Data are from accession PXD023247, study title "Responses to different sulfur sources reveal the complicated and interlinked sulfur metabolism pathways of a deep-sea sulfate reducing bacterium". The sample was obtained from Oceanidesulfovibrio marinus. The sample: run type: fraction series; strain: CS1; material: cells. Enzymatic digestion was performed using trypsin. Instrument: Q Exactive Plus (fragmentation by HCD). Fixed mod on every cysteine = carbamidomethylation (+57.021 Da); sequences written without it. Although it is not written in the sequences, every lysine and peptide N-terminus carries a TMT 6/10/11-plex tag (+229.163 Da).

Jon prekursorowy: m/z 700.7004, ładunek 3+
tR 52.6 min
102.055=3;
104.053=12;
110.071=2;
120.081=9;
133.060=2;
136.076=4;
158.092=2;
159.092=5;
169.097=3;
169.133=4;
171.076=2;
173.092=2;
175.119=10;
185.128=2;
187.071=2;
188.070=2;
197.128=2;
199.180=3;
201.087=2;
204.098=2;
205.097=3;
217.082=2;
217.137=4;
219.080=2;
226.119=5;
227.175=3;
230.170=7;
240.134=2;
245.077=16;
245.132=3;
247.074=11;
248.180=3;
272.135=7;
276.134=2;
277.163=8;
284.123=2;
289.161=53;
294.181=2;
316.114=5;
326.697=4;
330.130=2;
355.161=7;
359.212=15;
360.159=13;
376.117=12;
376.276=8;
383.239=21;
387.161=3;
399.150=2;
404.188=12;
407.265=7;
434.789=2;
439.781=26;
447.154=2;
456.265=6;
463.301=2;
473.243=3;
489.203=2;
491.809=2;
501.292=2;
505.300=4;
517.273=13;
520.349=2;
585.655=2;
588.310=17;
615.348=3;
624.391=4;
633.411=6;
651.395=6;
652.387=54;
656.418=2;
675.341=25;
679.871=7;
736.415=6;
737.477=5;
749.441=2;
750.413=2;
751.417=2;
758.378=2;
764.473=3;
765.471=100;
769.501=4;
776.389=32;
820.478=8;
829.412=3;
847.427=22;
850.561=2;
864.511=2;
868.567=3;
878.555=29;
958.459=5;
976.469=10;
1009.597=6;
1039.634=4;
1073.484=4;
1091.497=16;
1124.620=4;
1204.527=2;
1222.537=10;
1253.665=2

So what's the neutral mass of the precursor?
The m/z less the proton mass (1.00728), all multiplied by 3, is 2099.079 Da.

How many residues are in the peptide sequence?
It contains 17 residues.

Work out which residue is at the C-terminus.
Arginine [R].

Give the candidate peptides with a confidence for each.
#1 EPPVLIMDEATSALDNR: confident

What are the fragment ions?
mz,ion
102.055,Imm-E
104.053,Imm-M
158.092,y_1-NH3
169.133,internal-PV-CO
173.092,internal-AT
175.119,y_1
185.128,internal-AL
197.128,internal-PV
199.180,internal-LI-CO
201.087,internal-EA
217.082,internal-DE-CO
217.137,internal-IM-CO
219.080,internal-MD-CO
227.175,internal-LI
230.170,intact tag
245.077,internal-DE
245.132,internal-IM
247.074,internal-MD
272.135,y_2-NH3
289.161,y_2
294.181,internal-PPV
316.114,internal-DEA
359.212,b_1
360.159,internal-IMD
376.117,internal-MDE
387.161,y_3-NH3
404.188,y_3
407.265,internal-PPVL
447.154,internal-MDEA
456.265,b_2
473.243,internal-LIMD
489.203,internal-IMDE
517.273,y_4
520.349,internal-PPVLI
588.310,y_5
624.391,a_4
652.387,b_4
675.341,y_6
737.477,a_5
758.378,y_7-H2O
765.471,b_5
776.389,y_7
829.412,y_8-H2O
847.427,y_8
850.561,a_6
878.555,b_6
958.459,y_9-H2O
976.469,y_9
1009.597,b_7
1073.484,y_10-H2O
1091.497,y_10
1124.620,b_8
1204.527,y_11-H2O
1222.537,y_11
1253.665,b_9

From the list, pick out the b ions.
b1, b2, b4, b5, b6, b7, b8 and b9.

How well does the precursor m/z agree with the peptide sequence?
The theoretical m/z is 700.6997, which gives an error of +1.1 ppm.

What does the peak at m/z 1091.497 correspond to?
The peak at m/z 1091.497 is y_10: the last 10 residues (DEATSALDNR), charge 1+.

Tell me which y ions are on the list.
y1, y2, y3, y4, y5, y6, y7, y8, y9, y10 and y11.